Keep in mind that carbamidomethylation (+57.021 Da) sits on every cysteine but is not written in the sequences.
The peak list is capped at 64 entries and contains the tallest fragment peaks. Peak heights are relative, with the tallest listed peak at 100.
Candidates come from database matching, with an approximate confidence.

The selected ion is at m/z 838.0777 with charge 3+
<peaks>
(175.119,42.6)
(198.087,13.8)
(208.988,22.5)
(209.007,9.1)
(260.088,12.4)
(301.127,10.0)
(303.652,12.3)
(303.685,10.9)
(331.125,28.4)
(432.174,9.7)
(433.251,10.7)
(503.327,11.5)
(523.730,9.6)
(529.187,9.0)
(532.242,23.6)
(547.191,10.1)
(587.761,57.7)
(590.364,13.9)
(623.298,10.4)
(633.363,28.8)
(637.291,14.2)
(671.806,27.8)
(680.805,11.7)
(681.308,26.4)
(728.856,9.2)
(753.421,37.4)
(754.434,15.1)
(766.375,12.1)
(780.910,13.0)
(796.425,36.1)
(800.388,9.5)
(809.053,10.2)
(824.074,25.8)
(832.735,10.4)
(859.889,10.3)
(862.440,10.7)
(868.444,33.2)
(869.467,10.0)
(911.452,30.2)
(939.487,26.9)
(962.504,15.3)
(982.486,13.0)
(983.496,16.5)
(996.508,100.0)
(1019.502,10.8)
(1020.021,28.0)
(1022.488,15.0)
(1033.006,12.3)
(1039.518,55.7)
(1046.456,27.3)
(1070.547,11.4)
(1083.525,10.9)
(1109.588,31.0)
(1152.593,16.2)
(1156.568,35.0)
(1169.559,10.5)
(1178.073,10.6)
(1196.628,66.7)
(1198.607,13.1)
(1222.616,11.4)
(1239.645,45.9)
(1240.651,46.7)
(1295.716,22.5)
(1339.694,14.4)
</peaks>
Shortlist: {"ASGDTDAKYHQVSLGADYSLSK(carb)R": 0.85}
Calculated mass: 2511.1990 Da
Precursor mass error: +4.9 ppm
Explained intensity: 48%
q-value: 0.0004
Observed mass: 2511.211 Da
Order taken from the database: A1-G3, A7-H10, S19-L20, S21-K22
Annotation: 175.119 y1, 198.087 b3-H2O, 260.088 int. SGD, 301.127 int. YH, 331.125 b4, 432.174 b5, 433.251 y3, 523.730 b10++, 529.187 b6-H2O, 547.191 b6, 587.761 b11++, 633.363 y5, 637.291 b12++, 671.806 b13-H2O++, 680.805 b13++, 766.375 y20+++, 796.425 y6, 911.452 y7, 939.487 y16-NH3++, 982.486 y8, 983.496 y17++, 1022.488 y9-NH3, 1039.518 y9, 1046.456 b10, 1152.593 y10, 1169.559 b22++, 1222.616 y11-NH3, 1239.645 y11, 1240.651 y11 iso1

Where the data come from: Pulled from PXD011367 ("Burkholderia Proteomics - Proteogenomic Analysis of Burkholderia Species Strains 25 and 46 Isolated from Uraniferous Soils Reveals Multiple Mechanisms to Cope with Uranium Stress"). Sample from Burkholderia sp. H5.7(2011). Cell pellets lysed in SDS buffer with freeze-thaw and bead beating; SDS-PAGE lanes cut into four sections, in-gel trypsin digestion; nanoLC C18 60 min gradient, Q Exactive HF data-dependent MS/MS; three technical replicates. The sample: strain: SRS-46; genome: SAMN08567954; material: cells; treatment: uranyl nitrate; dose: 1000 µM uranium; time: 1 day; medium: 4 M medium with 0.04% yeast extract. Peptides were produced with trypsin as the protease.